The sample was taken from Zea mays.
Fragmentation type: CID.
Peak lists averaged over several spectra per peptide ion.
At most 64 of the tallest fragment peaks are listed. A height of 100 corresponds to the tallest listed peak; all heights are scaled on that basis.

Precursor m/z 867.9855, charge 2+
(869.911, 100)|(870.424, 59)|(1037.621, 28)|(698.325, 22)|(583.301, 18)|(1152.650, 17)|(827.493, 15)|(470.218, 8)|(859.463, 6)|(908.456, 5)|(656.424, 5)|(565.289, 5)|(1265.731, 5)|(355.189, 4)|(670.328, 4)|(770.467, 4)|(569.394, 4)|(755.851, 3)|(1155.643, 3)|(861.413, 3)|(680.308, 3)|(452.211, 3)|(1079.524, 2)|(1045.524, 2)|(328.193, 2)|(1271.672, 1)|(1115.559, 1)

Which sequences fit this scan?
{"GPVTDIDPIGNSPVIIK": "secure, 99%"}

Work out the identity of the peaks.
569.394 y5; 656.424 y6; 770.467 y7; 827.493 y8; 1037.621 y10; 1152.650 y11; 1265.731 y12; 355.189 b4; 470.218 b5; 583.301 b6; 698.325 b7; 908.456 b9; 1079.524 b11; 452.211 b5-18; 565.289 b6-18; 680.308 b7-18; 670.328 a7; 859.463 precursor-17(2+)

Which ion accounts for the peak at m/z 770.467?
The signal at m/z 770.467 is annotated y7: the last 7 residues (NSPVIIK), charge 1+.

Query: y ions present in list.
y5, y6, y7, y8, y10, y11 and y12.

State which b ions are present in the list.
b4, b5, b6, b7, b9 and b11.